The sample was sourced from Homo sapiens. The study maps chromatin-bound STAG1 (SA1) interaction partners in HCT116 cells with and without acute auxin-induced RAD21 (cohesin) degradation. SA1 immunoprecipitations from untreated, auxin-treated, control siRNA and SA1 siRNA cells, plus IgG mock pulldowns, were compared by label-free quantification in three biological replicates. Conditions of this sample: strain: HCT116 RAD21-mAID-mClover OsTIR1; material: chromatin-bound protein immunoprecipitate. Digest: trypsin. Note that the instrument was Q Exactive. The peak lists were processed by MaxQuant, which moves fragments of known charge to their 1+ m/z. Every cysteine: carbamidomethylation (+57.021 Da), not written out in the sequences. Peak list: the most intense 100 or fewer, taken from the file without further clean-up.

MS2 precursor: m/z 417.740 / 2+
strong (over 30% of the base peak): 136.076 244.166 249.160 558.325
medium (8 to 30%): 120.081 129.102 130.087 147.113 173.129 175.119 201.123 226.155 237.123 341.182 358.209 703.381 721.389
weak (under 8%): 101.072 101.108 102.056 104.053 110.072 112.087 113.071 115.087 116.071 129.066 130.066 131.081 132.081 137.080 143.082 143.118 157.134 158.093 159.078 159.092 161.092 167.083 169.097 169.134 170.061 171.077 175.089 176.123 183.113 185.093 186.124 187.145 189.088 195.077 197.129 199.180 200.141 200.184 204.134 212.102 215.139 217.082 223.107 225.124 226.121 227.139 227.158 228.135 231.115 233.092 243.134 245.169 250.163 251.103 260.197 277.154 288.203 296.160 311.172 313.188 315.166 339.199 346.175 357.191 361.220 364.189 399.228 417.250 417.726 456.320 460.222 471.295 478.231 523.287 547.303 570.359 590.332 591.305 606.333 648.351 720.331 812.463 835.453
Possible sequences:
- IYSINPK (0.99)
From protein: PH-interacting protein (PHIP, Q8WWQ0)
Taxon: Homo sapiens
Observed mass: 833.465 Da
Matched peaks: 101.108 immonium K, 129.102 y_1-18, 130.087 y_1-17, 136.076 immonium Y, 137.080 immonium Y M+1, 147.113 y_1, 173.129 internal SI-28, 183.113 internal SI-18, 200.141 internal IN-28, 201.123 internal SI, 212.102 internal NP, 223.107 internal YS-28, 226.155 y_2-18, 227.139 y_2-17, 227.158 y_2-18 M+1, 228.135 internal IN, 233.092 internal YS-18, 244.166 y_2, 245.169 y_2 M+1, 249.160 a_2, 250.163 a_2 M+1, 251.103 internal YS, 277.154 b_2, 315.166 internal SIN, 341.182 y_3-17, 346.175 b_3-18, 358.209 y_3, 364.189 b_3, 471.295 y_4, 478.231 internal YSIN, 558.325 y_5, 703.381 y_6-18, 721.389 y_6